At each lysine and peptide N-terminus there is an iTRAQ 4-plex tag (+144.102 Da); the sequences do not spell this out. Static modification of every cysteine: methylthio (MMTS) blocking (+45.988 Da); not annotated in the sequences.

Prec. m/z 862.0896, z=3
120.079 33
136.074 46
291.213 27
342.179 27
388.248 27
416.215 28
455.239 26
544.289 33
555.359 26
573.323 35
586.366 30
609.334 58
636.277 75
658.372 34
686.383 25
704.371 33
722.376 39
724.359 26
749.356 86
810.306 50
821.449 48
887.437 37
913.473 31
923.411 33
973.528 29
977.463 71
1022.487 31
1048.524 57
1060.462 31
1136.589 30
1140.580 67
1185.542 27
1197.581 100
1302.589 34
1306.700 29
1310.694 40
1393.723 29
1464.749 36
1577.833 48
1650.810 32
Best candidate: YVESVVYQAVIEHLACEQSAR [good]
Modified residues: only the fixed ones; Formula: C110[13C]3H178N29[15N]O35S2; Precursor mass error: -4.4 ppm; Share of listed intensity explained: 17%; Cleavages seen: 5 of 20; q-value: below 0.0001; Observed mass: 2583.247 Da; Stretches of unproven order: Y1-V5, Y7-V10, I11-E12, L14-R21
Ion assignments: y_8 923.411, y_9 1060.462, y_11 1302.589, b_5 722.376, b_6 821.449, b_5-H2O 704.371, Imm-Y 136.074

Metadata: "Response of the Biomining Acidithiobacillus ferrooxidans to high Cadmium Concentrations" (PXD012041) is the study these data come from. Sample origin: Acidithiobacillus ferrooxidans ATCC 53993. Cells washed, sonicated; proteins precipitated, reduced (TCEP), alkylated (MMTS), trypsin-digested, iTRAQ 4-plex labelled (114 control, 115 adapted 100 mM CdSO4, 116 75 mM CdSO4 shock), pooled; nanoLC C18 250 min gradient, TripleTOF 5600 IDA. The sample: strain: ATCC 53993; material: cells; itraq mix: control (114), adapted to 100 mM CdSO4 (115), 60 min shock in 75 mM CdSO4 (116). Protein digestion was performed with trypsin. The peptides were measured on TripleTOF 5600.